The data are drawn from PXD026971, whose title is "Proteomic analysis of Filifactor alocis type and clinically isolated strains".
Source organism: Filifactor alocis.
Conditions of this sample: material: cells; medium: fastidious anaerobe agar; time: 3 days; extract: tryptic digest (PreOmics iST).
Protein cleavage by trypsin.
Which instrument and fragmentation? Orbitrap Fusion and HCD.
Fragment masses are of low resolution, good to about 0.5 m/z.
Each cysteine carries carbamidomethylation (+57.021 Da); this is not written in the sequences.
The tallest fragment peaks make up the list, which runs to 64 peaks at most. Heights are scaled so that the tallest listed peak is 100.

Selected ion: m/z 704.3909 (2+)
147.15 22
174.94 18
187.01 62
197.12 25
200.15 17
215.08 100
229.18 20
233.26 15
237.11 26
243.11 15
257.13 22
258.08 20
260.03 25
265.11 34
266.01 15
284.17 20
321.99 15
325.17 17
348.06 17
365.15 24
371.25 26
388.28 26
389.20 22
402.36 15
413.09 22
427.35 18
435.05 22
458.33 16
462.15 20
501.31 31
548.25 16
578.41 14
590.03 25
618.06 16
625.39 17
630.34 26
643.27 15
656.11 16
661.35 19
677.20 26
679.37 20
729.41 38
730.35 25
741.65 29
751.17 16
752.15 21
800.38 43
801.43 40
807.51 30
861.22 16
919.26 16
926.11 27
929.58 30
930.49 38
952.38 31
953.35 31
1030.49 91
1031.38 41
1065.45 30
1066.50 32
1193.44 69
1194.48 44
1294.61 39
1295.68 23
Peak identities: 147.15 [y1 +K]; 388.28 [y3 +LQ]; 501.31 [y4 +L]; 630.34 [y5 +E]; 729.41 [y6 +V]; 365.15 [y6++]; 800.38 [y7 +A]; 929.58 [y8 +E]; 1030.49 [y9 +T]; 1193.44 [y10 +Y]; 1294.61 [y11 +T]; 215.08 [b2 +IT]; 679.37 [b6]; 257.13 [y2-H2O]; 371.25 [y3-NH3]; 197.12 [b2-H2O]; 661.35 [b6-H2O]; 187.01 [a2]; 1031.38 [y9 isotope]; 1194.48 [y10 isotope]; 1295.68 [y11 isotope]
Proposed sequence: ITYTEAVELLQK
How sure: 99%
Cleavages seen: 10 of 11; Protein: Asparagine--tRNA ligase (asnS, D6GRZ9); Location: 314-325; Measured neutral mass: 1406.767 Da; Stretches of unproven order: L10-Q11